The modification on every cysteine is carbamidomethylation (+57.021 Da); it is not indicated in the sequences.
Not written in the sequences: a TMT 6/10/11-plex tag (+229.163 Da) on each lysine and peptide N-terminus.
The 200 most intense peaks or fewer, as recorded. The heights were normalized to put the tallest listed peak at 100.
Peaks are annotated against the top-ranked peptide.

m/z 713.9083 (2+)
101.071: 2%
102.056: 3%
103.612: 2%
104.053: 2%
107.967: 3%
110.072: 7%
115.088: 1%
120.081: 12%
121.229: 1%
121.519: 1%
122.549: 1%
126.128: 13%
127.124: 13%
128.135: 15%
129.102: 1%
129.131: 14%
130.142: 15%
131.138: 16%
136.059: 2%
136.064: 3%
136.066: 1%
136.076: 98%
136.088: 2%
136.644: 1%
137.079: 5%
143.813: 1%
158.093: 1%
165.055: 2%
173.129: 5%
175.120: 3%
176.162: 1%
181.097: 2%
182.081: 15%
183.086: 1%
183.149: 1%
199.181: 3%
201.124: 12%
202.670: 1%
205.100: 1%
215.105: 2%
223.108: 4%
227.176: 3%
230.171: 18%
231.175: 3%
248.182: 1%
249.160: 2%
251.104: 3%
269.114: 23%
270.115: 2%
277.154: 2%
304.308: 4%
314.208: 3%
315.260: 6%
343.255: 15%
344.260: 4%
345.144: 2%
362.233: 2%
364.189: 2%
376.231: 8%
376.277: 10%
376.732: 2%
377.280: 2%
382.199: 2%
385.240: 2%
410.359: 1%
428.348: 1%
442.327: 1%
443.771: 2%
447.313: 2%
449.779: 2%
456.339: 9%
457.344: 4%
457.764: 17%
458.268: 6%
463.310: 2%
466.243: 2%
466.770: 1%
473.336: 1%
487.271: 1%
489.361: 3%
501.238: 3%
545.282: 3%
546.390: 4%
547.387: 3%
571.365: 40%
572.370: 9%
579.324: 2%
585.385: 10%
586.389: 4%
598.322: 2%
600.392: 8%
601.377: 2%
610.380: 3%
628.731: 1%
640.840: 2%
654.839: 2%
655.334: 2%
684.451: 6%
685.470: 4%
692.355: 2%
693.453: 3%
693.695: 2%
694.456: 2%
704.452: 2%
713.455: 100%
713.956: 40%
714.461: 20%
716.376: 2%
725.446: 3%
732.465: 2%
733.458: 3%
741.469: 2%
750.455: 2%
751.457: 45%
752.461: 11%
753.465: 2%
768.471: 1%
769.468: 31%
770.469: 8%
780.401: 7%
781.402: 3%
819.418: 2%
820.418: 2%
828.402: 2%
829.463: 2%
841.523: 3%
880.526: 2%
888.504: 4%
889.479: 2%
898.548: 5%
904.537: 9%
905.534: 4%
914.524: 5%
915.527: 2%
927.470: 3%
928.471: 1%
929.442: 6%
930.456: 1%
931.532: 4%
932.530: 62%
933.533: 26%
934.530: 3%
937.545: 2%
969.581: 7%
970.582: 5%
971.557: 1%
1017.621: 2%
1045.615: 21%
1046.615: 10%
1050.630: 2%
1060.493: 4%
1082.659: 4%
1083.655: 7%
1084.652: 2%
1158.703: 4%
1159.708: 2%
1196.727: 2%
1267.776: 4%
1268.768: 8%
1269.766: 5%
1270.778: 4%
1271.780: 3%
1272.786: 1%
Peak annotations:
  182.081 y1
  269.114 y2
  382.199 y3
  343.255 b1
  456.339 b2
  571.365 b3
  769.468 b5
  932.530 b6
  1045.615 b7
  1158.703 b8
  251.104 y2-H2O
  364.189 y3-H2O
  751.457 b5-H2O
  914.524 b6-H2O
  315.260 a1
  428.348 a2
  741.469 a5
  904.537 a6
  1017.621 a7
  173.129 int. LS-CO
  199.181 int. IL-CO
  201.124 int. LS
  227.176 int. IL
  249.160 int. YI-CO
  277.154 int. YI
  314.208 int. ILS
  136.076 imm Y
  230.171 whole tag
  126.128 reporter
  127.124 reporter
  128.135 reporter
  129.131 reporter
  130.142 reporter
  131.138 reporter
  137.079 imm Y M+1
  183.086 y1 M+1
  231.175 whole tag M+1
  270.115 y2 M+1
  344.260 b1 M+1
  457.344 b2 M+1
  572.370 b3 M+1
  752.461 b5-H2O M+1
  753.465 b5-H2O M+2
  770.469 b5 M+1
  905.534 a6 M+1
  915.527 b6-H2O M+1
  933.533 b6 M+1
  934.530 b6 M+2
  1046.615 b7 M+1
  1159.708 b8 M+1
Candidates, best first:
* ILDPTYILSY [near certain, 99%]
Elemental formula: C66[13C]4H108N11[15N]O19 | Calculated monoisotopic mass: 1425.7958 Da | Matched intensity: 56% | Neutral mass: 1425.802 Da | Peptide ends: one end was not made by the enzyme | Residues whose order the peaks leave open: P4-T5

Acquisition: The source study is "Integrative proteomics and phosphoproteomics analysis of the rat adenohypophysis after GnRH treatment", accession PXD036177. The sample originates from Rattus norvegicus. Sample conditions: material: adenohypophysis; multiplexed conditions: negative control and GnRH (gonadorelin) treated. Protein digestion was performed with trypsin. Acquisition details: instrument Q Exactive HF, fragmentation HCD.